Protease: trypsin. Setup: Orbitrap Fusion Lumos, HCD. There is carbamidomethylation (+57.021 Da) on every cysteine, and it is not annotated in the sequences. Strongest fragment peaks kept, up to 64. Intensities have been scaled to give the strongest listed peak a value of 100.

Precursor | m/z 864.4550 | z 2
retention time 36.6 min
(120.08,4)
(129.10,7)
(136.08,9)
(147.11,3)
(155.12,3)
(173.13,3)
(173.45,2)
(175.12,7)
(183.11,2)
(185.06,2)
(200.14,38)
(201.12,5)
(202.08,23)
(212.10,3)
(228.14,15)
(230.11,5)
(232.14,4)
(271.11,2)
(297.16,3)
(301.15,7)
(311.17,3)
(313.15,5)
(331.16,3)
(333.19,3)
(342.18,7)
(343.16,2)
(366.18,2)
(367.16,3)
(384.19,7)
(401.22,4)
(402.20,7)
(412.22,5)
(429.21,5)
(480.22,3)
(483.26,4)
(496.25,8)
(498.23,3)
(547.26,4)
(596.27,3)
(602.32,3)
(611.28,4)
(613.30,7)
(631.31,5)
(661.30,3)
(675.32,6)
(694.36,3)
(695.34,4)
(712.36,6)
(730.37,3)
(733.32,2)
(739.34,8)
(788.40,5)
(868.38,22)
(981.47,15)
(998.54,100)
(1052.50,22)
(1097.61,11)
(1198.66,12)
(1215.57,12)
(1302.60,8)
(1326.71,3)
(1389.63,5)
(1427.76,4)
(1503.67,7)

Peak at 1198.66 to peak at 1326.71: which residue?
A gap of 128.05 fits glutamine (Q), residue mass 128.06.

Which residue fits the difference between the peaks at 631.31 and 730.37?
The observed gap, 99.06, agrees with the residue mass of valine (V), 99.07.

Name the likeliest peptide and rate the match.
SNVTQTVPLLQNSNGR - very high

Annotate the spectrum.
- int(VT-CO), 173.13
- y1, 175.12
- int(VT-H2O), 183.11
- b2-NH3, 185.06
- int(VT), 201.12
- b2, 202.08
- int(TQ-H2O), 212.10
- int(TQ), 230.11
- y2, 232.14
- b3, 301.15
- int(TQT-H2O), 313.15
- int(TQT), 331.16
- b4-H2O, 384.19
- b4, 402.20
- y5, 547.26
- b6-H2O, 613.30
- b6, 631.31
- y6, 675.32
- b7-H2O, 712.36
- b7, 730.37
- y7, 788.40
- y9, 998.54
- y10, 1097.61
- y11, 1198.66
- y12, 1326.71
- y13, 1427.76

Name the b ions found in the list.
b2, b3, b4, b6 and b7.

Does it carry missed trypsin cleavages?
Missed cleavages: none.

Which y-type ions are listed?
y1, y2, y5, y6, y7, y9, y10, y11, y12 and y13.